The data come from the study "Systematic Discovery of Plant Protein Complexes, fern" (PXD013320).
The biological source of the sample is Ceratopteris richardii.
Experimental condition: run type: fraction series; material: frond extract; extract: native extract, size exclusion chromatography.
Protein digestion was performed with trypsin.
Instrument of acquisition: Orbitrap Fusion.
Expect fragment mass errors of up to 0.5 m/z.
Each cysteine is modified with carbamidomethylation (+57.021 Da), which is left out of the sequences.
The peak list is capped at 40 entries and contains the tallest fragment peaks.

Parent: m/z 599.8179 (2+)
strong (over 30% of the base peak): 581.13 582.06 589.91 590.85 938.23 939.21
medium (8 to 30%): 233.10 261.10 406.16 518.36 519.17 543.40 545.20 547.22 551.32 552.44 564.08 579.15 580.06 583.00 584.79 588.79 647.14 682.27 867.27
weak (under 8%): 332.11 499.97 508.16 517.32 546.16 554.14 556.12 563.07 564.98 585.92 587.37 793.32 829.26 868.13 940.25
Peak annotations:
406.16	y4
519.17	y5 +I
682.27	y6 +Y
867.27	y8 +GQ
938.23	y9 +A
543.40	y10^2+ +F
261.10	b2 +IF
332.11	b3 +A
517.32	b5 +GQ
233.10	a2
590.85	prec-18^2+
868.13	y8 isotope
939.21	y9 isotope
Match: IFAGQYIMAGK - very high
Mods: none
Formula: C56H87N13O14S
Calculated mass: 1197.6216 Da
Share of listed intensity explained: 38%
Bonds covered: 6 of 10
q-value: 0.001
Protein: PPIase cyclophilin-type domain-containing protein (KP509_24G058000, A0A8T2RVD6)
Location: 221-231
Species: Ceratopteris richardii
Precursor neutral mass: 1197.621 Da